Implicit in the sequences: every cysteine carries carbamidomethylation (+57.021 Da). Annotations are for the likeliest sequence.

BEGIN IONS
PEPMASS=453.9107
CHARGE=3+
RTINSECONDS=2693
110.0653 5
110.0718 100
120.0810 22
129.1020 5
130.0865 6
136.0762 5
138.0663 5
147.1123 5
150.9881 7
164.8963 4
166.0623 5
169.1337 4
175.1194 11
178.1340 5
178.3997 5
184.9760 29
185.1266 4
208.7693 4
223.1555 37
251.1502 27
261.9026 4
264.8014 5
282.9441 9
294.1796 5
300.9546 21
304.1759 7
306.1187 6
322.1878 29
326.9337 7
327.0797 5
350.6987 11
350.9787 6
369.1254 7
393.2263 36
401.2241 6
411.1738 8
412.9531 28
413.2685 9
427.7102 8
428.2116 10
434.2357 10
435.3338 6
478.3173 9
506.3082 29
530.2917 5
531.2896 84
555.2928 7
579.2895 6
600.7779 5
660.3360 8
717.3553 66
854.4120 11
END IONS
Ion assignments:
ion	m/z
imm H	110.0718
y1	175.1194
a2	223.1555
b2	251.1502
b3-H2O	304.1759
b3	322.1878
b7 2+	350.6987
b4	393.2263
y8 2+	427.7102
y4	434.2357
a5	478.3173
b5	506.3082
y5	531.2896
y11 2+	555.2928
y6	660.3360
y7	717.3553
y8	854.4120
First choice: HIAAIHGEPTASR [99%]
Mods: none | Molecular formula: C58H94N20O18 | Theoretical neutral mass: 1358.7055 Da | Matched intensity: 64% | Bonds covered: 9 of 12 | From protein: Peroxisomal biogenesis factor 39 (PEX39, Q5I0X4) | Location: 41-53 | Species: Homo sapiens | Observed mass: 1358.710 Da | Order not fixed by the main ion series: H1-I2, T10-S12

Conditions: The sample under study is from Homo sapiens. The proteins had been digested by trypsin. Fragmentation = HCD.